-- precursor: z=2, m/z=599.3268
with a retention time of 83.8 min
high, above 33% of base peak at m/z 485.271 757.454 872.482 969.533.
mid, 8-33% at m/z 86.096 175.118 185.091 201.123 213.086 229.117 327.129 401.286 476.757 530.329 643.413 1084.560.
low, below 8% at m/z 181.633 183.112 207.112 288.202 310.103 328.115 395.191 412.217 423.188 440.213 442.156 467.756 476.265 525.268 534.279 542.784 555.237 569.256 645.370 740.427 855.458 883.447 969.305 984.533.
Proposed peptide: IDPDNLEILR
Posterior probability: 0.99
Other candidates: none
Modified residues: none; Calculated monoisotopic mass: 1196.6401 Da; Precursor mass error: -0.9 ppm; Explained intensity: 91%; Observed mass: 1196.639 Da; Order taken from the database: none
Annotation:
L/I immonium	86.096
y1	175.118
internal-DP-CO	185.091
a2	201.123
internal-DP	213.086
b2	229.117
y2	288.202
internal-PDN	327.129
internal-DPD	328.115
y3	401.286
b4-H2O	423.188
internal-PDNL	440.213
internal-DPDN	442.156
y8-H2O++	476.265
y8-NH3++	476.757
y8++	485.271
y4	530.329
y9++	542.784
b5	555.237
internal-PDNLE	569.256
y5	643.413
y6-NH3	740.427
y6	757.454
y7-NH3	855.458
y7	872.482
y8	969.533
y9	1084.560

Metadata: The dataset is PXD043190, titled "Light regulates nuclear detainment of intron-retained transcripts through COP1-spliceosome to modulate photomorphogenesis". Organism(s): Arabidopsis thaliana. Conditions of this sample: genotype: DCS1 overexpression (YFP tag); treatment: immunoprecipitation bait DCS1 (YFP tag). The protease here was trypsin. Which instrument and fragmentation? Orbitrap Fusion and HCD.